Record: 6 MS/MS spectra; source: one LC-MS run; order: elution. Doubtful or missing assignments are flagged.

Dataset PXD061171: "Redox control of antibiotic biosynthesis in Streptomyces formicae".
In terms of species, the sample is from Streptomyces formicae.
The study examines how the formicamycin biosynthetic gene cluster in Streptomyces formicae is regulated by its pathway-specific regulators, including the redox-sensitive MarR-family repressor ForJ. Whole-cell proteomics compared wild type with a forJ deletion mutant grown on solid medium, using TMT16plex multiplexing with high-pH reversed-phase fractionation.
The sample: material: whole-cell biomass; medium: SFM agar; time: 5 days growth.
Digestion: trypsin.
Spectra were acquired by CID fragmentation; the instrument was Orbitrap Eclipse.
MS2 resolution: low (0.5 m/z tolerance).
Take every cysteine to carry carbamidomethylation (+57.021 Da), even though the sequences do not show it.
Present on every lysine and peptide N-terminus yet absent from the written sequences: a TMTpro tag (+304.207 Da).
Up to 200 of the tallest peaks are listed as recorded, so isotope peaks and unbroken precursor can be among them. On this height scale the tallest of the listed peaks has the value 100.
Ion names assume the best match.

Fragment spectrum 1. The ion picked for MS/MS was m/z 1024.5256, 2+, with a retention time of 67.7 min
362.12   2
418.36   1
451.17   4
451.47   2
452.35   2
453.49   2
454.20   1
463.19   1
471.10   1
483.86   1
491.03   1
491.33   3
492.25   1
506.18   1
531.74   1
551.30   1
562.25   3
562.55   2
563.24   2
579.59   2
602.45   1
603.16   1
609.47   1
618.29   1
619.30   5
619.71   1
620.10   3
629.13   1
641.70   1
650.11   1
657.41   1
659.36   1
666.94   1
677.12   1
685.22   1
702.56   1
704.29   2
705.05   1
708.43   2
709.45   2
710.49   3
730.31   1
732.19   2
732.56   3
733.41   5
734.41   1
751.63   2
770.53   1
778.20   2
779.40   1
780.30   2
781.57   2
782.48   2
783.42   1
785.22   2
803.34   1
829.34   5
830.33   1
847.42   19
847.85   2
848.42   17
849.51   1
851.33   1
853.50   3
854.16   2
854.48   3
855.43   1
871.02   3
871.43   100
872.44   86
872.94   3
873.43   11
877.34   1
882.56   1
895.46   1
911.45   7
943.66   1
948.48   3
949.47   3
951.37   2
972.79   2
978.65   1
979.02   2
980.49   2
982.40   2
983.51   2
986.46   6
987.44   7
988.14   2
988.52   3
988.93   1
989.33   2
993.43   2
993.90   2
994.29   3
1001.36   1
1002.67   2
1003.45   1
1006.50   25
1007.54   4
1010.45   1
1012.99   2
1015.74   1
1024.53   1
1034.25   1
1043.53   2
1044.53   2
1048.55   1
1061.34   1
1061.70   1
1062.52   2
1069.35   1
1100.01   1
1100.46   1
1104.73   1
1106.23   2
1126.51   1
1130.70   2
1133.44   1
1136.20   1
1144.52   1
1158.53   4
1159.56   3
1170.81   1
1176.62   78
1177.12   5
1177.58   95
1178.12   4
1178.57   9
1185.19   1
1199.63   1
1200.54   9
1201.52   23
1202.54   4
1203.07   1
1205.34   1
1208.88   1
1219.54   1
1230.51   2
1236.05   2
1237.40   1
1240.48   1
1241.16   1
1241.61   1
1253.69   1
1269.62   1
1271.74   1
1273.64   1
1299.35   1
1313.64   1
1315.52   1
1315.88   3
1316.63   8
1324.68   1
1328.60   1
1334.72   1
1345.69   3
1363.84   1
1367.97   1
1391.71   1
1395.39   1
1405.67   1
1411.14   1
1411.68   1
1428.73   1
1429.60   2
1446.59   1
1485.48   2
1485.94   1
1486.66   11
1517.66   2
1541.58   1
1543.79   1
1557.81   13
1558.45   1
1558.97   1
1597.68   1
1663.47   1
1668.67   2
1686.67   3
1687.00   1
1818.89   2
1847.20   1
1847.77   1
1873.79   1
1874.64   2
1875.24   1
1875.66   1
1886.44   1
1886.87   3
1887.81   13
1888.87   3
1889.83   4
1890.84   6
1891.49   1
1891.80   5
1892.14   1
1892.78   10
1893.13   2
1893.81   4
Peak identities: nothing assigned
Hits: no reliable match

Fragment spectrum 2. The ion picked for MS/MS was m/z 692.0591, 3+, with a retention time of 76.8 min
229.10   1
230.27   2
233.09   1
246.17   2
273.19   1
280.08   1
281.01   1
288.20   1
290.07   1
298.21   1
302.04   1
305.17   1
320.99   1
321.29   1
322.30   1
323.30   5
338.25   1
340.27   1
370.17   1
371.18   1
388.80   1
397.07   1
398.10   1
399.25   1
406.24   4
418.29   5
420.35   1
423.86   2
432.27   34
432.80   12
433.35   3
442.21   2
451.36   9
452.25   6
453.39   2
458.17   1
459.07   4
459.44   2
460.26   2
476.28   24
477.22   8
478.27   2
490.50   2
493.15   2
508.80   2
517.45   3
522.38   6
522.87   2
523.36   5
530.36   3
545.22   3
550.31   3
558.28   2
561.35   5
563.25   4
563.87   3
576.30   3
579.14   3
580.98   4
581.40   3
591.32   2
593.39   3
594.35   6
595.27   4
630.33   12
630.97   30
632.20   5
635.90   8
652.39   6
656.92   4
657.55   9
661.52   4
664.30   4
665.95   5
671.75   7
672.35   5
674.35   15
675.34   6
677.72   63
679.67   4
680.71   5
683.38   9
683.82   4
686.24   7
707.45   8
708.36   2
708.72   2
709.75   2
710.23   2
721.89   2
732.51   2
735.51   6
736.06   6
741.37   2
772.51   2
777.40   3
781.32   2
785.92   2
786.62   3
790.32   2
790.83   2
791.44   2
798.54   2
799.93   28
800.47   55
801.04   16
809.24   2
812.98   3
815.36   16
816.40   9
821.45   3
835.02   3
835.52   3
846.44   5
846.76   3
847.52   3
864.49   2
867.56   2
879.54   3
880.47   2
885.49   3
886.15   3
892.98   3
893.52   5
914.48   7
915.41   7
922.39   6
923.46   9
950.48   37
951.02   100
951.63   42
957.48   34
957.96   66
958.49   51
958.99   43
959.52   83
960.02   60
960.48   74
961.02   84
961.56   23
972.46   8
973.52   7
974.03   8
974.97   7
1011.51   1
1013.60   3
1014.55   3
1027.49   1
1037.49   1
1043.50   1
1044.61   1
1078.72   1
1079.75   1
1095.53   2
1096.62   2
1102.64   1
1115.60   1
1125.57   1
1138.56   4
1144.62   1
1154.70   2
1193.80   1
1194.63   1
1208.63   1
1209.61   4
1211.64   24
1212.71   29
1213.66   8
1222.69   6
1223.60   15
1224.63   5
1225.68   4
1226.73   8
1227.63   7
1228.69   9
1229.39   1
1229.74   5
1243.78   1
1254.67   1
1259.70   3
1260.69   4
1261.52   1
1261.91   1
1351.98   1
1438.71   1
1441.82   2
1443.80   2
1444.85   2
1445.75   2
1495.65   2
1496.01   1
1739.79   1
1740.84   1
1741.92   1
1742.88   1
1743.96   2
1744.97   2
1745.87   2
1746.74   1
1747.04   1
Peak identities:
- b1+, 406.24
- b5++, 432.27
- y3+, 476.28
- y3+ iso1, 477.22
- b3-H2O+, 576.30
- b8++, 580.98
- b3+, 594.35
- b9++, 630.33
- b4+, 707.45
- b4+ iso1, 708.36
- b11++, 735.51
- b12++, 800.47
- y6+, 815.36
- y6+ iso1, 816.40
- y14++, 835.02
- b13++, 892.98
- y7+, 914.48
- b14++, 951.02
- y8+, 1013.60
- y8+ iso1, 1014.55
- y10+, 1211.64
- b9+, 1259.70
Hits:
  TSTLRPTVVPLEWDR [0.98]
Monoisotopic mass: 2073.1543 Da; Precursor mass error: +0.5 ppm; Explained intensity: 21%; Bonds covered: 11 of 14; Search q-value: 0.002; Source protein: FHA domain-containing protein (KY5_3135, A0A291Q9K2); Position in protein: 1098-1112; Residues whose order the peaks leave open: S2-T3, P6-T7, P10-L11

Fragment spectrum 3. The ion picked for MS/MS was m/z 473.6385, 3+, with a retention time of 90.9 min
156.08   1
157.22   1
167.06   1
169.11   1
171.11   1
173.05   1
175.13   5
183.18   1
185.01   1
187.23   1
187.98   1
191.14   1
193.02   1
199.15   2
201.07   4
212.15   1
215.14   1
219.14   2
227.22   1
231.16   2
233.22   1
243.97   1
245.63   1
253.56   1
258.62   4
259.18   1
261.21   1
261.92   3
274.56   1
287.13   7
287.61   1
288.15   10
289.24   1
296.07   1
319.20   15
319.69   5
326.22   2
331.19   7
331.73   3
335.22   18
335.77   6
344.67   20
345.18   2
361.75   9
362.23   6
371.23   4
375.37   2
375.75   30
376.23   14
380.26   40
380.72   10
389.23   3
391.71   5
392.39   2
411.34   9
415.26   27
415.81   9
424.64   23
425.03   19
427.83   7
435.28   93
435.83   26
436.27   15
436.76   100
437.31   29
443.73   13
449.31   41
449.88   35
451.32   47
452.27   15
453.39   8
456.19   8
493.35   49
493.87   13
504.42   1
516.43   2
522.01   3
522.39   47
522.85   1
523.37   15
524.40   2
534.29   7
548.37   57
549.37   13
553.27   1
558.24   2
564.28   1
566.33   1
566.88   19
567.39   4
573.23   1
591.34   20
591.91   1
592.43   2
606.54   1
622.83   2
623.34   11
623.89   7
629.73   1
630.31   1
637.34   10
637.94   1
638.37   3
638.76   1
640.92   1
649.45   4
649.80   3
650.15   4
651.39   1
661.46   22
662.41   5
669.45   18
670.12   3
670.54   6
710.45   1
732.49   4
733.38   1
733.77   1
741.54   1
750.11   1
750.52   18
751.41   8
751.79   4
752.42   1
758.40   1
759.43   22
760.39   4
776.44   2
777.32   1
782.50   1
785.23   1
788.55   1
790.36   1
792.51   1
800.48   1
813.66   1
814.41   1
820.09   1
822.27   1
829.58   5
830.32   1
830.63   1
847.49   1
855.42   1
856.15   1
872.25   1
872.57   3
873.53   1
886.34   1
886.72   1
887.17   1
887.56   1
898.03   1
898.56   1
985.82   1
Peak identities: nothing assigned
Hits: none found

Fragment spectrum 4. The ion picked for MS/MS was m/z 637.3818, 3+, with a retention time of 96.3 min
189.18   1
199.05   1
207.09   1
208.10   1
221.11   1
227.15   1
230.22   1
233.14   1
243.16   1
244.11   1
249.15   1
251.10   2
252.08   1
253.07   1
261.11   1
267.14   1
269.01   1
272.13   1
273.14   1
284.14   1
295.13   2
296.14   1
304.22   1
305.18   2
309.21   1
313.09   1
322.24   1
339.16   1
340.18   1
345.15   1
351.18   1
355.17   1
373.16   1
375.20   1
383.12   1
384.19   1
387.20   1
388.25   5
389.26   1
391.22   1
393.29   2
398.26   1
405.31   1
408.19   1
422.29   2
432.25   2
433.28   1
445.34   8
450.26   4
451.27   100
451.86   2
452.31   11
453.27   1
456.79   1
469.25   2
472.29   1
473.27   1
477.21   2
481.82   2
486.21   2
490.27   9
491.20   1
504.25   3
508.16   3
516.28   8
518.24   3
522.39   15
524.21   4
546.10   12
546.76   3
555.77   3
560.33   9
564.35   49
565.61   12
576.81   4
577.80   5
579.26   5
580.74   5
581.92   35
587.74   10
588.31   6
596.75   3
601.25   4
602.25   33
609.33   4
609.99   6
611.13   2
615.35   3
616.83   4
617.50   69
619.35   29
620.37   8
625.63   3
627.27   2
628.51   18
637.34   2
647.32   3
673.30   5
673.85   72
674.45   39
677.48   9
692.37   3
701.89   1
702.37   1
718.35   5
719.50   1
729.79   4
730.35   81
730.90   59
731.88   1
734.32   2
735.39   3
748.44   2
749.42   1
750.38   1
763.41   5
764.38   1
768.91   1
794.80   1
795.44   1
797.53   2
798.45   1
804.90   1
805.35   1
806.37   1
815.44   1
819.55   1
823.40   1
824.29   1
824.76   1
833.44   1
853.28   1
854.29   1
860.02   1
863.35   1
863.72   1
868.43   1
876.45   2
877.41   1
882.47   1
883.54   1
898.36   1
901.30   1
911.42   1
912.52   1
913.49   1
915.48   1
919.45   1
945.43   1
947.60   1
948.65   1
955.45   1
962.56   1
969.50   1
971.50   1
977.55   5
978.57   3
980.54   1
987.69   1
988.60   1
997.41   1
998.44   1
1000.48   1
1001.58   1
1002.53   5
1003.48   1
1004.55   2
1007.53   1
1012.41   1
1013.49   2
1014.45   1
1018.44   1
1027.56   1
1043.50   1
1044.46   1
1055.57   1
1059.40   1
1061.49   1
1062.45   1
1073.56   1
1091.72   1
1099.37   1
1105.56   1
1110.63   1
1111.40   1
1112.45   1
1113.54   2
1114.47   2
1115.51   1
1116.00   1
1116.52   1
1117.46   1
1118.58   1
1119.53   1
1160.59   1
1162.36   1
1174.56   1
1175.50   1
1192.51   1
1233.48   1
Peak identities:
- y1+, 451.27
- a2+, 508.16
- b2-H2O+, 518.24
- y7++, 524.21
- b7++, 546.10
- y2+, 564.35
- b8++, 581.92
- b9++, 617.50
- b10++, 673.85
- y3+, 677.48
- b11++, 730.35
- y4+, 748.44
- y4+ iso1, 749.42
Hits:
  ACVDIVEAALLK [0.70]
  another sequence or form [0.30]

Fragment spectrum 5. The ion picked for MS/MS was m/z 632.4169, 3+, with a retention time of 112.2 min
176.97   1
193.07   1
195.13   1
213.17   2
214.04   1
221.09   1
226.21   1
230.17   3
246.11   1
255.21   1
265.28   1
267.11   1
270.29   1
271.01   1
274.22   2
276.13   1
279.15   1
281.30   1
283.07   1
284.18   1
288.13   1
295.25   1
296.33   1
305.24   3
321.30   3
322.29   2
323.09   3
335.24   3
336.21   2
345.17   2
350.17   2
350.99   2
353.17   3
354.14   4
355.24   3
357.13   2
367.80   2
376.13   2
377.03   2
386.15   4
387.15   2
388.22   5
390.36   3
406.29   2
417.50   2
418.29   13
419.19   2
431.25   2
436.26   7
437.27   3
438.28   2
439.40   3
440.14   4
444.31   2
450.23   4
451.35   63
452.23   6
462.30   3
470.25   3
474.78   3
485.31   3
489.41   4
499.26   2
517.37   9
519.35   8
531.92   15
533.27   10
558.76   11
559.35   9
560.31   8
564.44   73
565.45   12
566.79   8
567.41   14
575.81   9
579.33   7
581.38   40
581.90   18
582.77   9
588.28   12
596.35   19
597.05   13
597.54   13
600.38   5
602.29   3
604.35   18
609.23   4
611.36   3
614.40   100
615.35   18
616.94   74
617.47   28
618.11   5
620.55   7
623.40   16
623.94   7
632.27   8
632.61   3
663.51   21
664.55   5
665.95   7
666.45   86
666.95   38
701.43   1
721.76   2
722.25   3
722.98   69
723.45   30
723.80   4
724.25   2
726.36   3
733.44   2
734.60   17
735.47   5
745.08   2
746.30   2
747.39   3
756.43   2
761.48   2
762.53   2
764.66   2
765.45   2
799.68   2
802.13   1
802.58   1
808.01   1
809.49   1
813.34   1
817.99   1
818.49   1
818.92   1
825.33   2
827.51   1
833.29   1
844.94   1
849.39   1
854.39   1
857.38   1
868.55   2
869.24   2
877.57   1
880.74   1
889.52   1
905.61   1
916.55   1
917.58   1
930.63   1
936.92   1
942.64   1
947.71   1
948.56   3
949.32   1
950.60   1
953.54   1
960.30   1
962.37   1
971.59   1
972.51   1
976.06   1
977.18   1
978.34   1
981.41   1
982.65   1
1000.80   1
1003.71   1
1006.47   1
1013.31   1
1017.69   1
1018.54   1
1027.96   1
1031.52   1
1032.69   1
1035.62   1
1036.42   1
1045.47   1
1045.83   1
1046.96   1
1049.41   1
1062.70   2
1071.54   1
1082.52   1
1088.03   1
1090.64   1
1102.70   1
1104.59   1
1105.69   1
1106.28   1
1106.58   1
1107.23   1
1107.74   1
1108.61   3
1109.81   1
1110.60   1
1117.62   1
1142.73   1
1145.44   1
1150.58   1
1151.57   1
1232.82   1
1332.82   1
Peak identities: nothing assigned
Hits: unknown

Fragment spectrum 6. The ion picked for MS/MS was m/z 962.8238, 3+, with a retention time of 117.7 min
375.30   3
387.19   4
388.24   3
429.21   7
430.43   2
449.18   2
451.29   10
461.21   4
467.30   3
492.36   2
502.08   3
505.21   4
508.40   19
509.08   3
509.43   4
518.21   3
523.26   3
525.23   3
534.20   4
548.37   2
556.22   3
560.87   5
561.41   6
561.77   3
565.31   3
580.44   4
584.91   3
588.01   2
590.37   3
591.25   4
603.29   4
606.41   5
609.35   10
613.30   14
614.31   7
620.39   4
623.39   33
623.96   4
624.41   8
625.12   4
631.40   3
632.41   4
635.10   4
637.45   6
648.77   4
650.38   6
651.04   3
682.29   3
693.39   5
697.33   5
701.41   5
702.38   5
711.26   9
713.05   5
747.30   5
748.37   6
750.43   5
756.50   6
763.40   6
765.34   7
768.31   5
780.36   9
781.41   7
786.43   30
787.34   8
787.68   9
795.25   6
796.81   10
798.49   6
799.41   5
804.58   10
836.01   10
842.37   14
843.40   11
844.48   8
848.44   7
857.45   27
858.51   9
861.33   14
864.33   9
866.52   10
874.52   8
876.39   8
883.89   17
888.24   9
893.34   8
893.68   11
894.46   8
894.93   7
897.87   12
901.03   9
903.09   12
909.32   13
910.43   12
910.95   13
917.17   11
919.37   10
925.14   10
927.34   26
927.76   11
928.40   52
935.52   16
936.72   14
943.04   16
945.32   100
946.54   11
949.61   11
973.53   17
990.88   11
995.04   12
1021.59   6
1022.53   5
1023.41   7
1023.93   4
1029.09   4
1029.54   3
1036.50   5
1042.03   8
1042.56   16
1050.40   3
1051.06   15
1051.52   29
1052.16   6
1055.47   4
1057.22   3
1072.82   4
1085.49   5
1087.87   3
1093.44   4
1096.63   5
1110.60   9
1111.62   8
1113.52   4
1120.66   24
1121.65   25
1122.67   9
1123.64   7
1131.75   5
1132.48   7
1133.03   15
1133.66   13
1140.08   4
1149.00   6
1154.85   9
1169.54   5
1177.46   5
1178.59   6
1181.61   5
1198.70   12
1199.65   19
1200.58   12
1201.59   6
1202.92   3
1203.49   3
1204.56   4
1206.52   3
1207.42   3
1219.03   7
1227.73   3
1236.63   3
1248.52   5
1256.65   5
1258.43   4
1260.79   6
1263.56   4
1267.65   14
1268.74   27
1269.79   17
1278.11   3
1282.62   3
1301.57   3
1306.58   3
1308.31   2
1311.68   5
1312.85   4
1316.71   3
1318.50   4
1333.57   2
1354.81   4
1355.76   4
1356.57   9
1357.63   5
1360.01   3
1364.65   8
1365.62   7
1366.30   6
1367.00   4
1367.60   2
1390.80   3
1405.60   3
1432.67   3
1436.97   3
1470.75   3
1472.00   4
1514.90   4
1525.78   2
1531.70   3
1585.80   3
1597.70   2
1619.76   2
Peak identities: nothing assigned
Hits: unassigned